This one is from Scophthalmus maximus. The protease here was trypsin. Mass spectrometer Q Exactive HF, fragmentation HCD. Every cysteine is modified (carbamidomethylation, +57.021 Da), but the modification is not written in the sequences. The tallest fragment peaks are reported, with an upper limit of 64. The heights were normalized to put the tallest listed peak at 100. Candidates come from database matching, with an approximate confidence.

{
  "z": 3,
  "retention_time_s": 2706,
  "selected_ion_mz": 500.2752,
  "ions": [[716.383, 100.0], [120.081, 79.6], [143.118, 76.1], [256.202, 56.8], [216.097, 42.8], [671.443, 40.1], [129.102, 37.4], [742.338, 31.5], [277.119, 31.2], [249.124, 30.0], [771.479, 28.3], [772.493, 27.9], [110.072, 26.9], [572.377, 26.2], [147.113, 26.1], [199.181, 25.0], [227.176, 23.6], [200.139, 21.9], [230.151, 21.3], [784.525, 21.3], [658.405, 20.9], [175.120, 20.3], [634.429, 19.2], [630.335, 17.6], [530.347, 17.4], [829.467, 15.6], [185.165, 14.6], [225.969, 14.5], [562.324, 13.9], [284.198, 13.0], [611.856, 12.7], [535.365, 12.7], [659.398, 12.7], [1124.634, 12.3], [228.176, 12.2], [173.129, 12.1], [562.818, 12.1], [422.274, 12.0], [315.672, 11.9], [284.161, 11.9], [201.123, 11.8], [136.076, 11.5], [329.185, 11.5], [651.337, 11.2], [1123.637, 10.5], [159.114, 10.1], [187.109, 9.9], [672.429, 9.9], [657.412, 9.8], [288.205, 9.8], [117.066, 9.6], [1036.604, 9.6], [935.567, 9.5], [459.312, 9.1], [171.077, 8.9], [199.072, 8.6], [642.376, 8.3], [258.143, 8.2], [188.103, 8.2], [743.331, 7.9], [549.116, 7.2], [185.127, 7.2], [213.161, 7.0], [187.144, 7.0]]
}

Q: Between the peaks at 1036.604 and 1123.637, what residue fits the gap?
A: Gap of 87.033 observed, consistent with residue mass 87.032 for serine (S).

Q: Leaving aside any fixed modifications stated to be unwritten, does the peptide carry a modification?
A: Modifications to report: none.

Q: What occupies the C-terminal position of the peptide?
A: It is lysine (K).

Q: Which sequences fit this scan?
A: FEVSTDSVVLFKK
Probability correct: 0.99

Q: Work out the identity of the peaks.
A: 120.081 [imm. F], 129.102 [y1-H2O], 147.113 [y1], 249.124 [a2], 277.119 [b2], 422.274 [y3], 535.365 [y4], 562.324 [y10++], 611.856 [y11++], 634.429 [y5], 1036.604 [y9], 1123.637 [y10], 1124.634 [y10 iso1]

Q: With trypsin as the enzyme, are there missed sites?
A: It contains 1, located after K12.

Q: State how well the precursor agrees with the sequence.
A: Since the calculated m/z is 500.2766, the error works out to -2.7 ppm.

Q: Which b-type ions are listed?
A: b2.

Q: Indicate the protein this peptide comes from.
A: Protein disulfide-isomerase (F2P81_010754, A0A6A4T1H6), residues 194 to 206 (shared; other genes: 2).